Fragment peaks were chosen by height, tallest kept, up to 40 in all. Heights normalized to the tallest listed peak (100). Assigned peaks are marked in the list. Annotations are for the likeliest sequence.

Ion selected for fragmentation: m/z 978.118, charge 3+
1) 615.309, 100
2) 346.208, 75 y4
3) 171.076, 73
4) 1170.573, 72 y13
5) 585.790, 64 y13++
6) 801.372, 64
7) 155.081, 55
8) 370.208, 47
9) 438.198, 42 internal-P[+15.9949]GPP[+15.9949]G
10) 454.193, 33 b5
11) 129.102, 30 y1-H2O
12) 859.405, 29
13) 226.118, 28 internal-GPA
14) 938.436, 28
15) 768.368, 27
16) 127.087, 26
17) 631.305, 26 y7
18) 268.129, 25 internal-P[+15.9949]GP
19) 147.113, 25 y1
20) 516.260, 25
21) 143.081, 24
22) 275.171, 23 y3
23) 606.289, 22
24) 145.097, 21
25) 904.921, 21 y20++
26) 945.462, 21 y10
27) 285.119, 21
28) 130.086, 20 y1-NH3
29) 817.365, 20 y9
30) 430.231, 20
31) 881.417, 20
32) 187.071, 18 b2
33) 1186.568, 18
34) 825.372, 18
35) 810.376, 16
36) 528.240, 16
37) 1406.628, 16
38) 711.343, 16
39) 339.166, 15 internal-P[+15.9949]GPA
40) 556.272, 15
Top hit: GEP[+15.9949]GPP[+15.9949]GPAGFAGPP[+15.9949]GADGQPGAKGEP[+15.9949]GDAGAK
Reliability: outside chance
Close rivals: GEP[+15.9949]GPP[+15.9949]GPAGFAGPP[+15.9949]GADGQP[+15.9949]GAKGEPGDAGAK [outside chance]
Neutral mass: 2931.332 Da

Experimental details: Origin (species): Homo sapiens. Sample details: material: Dupuytren's cord explant tissue; clinical group: Dupuytren's disease. Proteins were cut into peptides with trypsin. Which instrument? Q Exactive.